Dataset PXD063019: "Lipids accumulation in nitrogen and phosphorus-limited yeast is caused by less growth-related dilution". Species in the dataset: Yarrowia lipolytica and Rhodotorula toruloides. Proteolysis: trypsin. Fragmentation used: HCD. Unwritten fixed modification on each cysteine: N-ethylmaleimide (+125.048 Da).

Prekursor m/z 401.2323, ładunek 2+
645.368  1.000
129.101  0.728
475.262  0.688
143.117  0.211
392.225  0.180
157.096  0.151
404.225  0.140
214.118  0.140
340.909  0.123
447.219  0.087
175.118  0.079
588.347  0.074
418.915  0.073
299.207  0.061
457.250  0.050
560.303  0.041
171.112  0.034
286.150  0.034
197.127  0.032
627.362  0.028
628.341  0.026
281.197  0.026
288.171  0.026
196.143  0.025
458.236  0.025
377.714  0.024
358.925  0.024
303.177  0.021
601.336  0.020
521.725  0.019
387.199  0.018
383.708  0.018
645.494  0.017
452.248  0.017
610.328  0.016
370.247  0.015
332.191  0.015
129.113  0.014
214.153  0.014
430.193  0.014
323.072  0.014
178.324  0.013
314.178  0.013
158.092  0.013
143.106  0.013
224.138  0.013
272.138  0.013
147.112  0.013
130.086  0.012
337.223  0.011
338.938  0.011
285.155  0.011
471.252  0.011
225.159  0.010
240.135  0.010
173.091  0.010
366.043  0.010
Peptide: GVGIATQR (near certain)
Cleavages seen: 6 of 7; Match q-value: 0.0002; Observed mass: 800.450 Da
Ion assignments:
| m/z | ion |
|---|---|
| 129.10 | a(2) |
| 129.11 | imm(R) |
| 143.12 | internal GI-CO |
| 157.10 | b(2) |
| 158.09 | y(1)-NH3 |
| 171.11 | internal GI |
| 173.09 | internal AT |
| 175.12 | y(1) |
| 214.12 | b(3) |
| 286.15 | y(2)-NH3 |
| 303.18 | y(2) |
| 314.18 | y(6)-H2O++ |
| 387.20 | y(3)-NH3 |
| 392.23 | parent-H2O++ |
| 404.23 | y(3) |
| 457.25 | y(4)-H2O |
| 458.24 | y(4)-NH3 |
| 475.26 | y(4) |
| 588.35 | y(5) |
| 627.36 | y(6)-H2O |
| 628.34 | y(6)-NH3 |
| 645.37 | y(6) |